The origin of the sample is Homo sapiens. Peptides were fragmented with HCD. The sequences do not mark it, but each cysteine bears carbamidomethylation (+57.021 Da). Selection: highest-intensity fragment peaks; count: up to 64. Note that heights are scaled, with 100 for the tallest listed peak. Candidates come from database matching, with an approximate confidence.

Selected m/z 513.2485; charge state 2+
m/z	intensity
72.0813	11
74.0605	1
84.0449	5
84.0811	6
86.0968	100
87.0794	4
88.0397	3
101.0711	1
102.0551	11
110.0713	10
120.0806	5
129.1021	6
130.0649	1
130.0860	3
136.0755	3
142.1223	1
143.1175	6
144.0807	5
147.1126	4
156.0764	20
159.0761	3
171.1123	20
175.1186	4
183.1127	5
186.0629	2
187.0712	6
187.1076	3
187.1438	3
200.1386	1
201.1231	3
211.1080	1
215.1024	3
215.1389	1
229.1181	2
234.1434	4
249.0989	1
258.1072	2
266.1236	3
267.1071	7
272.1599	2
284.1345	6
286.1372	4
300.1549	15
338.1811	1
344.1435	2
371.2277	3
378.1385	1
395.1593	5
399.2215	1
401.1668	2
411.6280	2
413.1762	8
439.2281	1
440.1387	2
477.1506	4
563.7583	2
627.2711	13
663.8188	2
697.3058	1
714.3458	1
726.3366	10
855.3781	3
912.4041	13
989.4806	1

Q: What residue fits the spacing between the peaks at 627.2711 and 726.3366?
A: Spacing 99.0655 -> valine (V), residue mass 99.0684.

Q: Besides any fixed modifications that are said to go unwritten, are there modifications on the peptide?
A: No, none.

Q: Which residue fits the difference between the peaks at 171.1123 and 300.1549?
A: The separation is 129.0426, consistent with glutamate (E) at residue mass 129.0426.

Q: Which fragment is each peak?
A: y1 +H (156.08); y2 +Q (284.13); y3 +E (413.18); y5 +DV (627.27); y6 +V (726.34); y7 +E (855.38); y8 +G (912.40); b2 +IG (171.11); b3 +E (300.15); b4 +V (399.22); y2-18 (266.12); y2-17 (267.11); a2 (143.12); a3 (272.16); a4 (371.23); internal GE-28 (159.08); internal GE (187.07); internal VD-28 (187.11); internal EV-28 (201.12); internal EV-18 (211.11); internal VD (215.10); internal EV (229.12); internal EQ (258.11); internal GEV (286.14); internal EVD (344.14); internal GEVD (401.17); imm. V (72.08); imm. E-18 (84.04); imm. L/I (86.10); imm. D (88.04); imm. Q (101.07); imm. E (102.06); imm. H (110.07)

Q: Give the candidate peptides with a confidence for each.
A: IGEVDVEQH
Conf.: firm, 99%
Other possibilities: none found

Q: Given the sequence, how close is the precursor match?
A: Theory gives m/z 513.2485; the error is then -0.1 ppm.